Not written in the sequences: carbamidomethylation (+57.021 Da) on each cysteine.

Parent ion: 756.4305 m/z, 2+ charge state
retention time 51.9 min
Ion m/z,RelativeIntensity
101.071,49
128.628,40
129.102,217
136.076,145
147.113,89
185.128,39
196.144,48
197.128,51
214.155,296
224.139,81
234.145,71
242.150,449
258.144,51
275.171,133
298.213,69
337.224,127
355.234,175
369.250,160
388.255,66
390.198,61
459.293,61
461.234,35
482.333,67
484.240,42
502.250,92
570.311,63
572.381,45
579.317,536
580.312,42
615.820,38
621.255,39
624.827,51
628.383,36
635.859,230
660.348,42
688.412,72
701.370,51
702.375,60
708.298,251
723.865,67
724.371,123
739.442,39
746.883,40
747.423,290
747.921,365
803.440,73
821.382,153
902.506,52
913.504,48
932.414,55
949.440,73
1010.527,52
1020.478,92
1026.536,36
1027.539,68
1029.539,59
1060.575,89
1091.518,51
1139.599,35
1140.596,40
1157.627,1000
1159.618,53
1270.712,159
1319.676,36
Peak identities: 1157.627 = y11; 579.317 = y11²⁺; 242.150 = b2; 747.921 = prec-NH3²⁺; 214.155 = a2; 747.423 = prec-H2O²⁺; 635.859 = y12²⁺; 129.102 = y1-H2O; 355.234 = b3; 1270.712 = y12; 337.224 = b3-H2O; 147.113 = y1; 1060.575 = y10; 224.139 = b2-H2O; 803.440 = y7; 688.412 = y6; 570.311 = y11-H2O²⁺; 902.506 = y8; 258.144 = int GTV; 101.071 = a1; 1140.596 = y11-NH3
Possible peptides:
- QILPGTVDNASLRK (confidence 0.99)
Formula: C65H114N20O21; Theoretical neutral mass: 1510.8467 Da; Matched intensity: 61%; Residues the ladder does not order: Q1-I2, G5-T6, N9-R13

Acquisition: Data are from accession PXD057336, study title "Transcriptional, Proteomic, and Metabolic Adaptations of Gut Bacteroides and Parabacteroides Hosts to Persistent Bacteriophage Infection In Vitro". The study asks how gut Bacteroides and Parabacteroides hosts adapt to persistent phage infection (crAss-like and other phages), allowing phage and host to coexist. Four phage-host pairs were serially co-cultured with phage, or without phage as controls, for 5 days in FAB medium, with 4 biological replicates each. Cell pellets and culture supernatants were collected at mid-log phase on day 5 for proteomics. Proteins were proteolysed with trypsin. The mass spectrometer used was Orbitrap Exploris 480, with HCD as the fragmentation method.